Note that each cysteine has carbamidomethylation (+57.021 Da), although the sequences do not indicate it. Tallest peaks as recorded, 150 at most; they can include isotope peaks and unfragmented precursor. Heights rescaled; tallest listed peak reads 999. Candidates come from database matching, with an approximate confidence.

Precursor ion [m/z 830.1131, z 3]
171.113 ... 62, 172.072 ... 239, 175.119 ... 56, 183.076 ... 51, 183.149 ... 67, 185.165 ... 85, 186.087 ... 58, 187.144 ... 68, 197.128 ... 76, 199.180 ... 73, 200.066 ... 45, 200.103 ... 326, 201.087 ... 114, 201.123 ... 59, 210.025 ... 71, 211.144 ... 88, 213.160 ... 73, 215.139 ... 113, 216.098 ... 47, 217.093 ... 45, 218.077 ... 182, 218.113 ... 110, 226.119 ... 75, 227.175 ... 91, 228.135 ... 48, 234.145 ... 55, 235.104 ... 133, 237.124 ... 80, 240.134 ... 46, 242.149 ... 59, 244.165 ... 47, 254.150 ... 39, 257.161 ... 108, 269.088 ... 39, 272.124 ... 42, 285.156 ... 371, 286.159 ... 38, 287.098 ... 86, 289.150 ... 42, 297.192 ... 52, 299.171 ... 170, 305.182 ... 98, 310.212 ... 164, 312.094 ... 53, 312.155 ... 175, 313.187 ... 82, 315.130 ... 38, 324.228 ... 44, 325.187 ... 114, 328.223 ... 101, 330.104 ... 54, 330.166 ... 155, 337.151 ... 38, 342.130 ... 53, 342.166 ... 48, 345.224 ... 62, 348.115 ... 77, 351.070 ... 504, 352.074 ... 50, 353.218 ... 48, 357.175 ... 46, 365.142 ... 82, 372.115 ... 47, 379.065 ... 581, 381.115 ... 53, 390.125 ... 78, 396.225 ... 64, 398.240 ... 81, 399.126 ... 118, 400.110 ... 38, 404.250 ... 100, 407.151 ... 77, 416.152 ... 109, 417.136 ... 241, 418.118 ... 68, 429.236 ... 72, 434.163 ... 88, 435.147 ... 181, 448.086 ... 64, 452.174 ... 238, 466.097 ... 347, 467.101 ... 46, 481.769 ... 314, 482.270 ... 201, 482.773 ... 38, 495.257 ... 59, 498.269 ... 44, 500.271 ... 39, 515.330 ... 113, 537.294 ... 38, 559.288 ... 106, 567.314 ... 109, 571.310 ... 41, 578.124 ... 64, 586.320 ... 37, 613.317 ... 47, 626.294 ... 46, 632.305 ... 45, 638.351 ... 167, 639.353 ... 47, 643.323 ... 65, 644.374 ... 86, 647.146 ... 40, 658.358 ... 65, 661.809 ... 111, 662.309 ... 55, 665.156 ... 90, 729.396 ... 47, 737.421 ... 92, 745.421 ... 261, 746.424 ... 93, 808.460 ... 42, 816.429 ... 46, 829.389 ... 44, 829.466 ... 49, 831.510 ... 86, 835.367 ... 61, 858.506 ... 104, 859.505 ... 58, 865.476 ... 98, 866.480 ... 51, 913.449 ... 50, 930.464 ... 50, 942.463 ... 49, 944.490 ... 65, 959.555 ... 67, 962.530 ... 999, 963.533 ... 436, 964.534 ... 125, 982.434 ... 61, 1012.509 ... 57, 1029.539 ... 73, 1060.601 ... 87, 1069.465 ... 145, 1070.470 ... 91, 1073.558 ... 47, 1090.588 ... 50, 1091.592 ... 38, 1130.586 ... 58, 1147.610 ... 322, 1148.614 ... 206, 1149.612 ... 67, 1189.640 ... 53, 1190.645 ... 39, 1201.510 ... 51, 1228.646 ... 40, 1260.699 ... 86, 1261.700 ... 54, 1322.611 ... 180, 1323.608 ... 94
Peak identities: 234.145 y2 | 305.182 y3 | 404.250 y4 | 567.314 y5 | 638.351 y6 | 737.421 y7 | 808.460 y8 | 865.476 y9 | 962.530 y10 | 481.769 y10 2+ | 1090.588 y11 | 1147.610 y12 | 1260.699 y13 | 172.072 b2 | 285.156 b3 | 398.240 b4 | 643.323 b6 | 930.464 b9 | 1029.539 b10 | 1228.646 b12 | 1073.558 y11-NH3 | 1130.586 y12-NH3 | 495.257 b5-NH3 | 626.294 b6-NH3 | 913.449 b9-NH3 | 1012.509 b10-NH3 | 257.161 a3 | 226.119 PGA internal | 228.135 GAV internal | 242.149 AVA internal | 299.171 VAQ internal | 313.187 AQI internal | 325.187 PGAV internal | 396.225 IGQP internal | 559.288 PGAVAY internal | 286.159 b3 isotope | 482.270 y10 2+ isotope | 482.773 y10 2+ 2nd isotope | 639.353 y6 isotope | 866.480 y9 isotope | 963.533 y10 isotope | 964.534 y10 2nd isotope | 1091.592 y11 isotope | 1148.614 y12 isotope | 1149.612 y12 2nd isotope | 1261.700 y13 isotope
Putative peptide: GNIINMSSLVAQIGQPGAVAYVASK
Match probability: 0.99
Modifications: none; Formula: C109H182N30O34S; Calculated monoisotopic mass: 2487.3155 Da

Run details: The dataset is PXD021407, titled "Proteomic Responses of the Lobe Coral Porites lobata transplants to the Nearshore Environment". The biological material was derived from Porites lobata. Coral host S9 fraction in 6 M urea, centrifuged to remove zooxanthellae; reduced, alkylated, trypsin-digested; nanoLC C18 (5-35% acetonitrile, 90 min) on Q Exactive, top-20 DDA, triplicate injections, QC every 5th injection. Sample conditions: material: coral fragment; extract: host S9 post-mitochondrial protein fraction, tryptic digest. Proteolysis was carried out with trypsin. Setup: Q Exactive, HCD.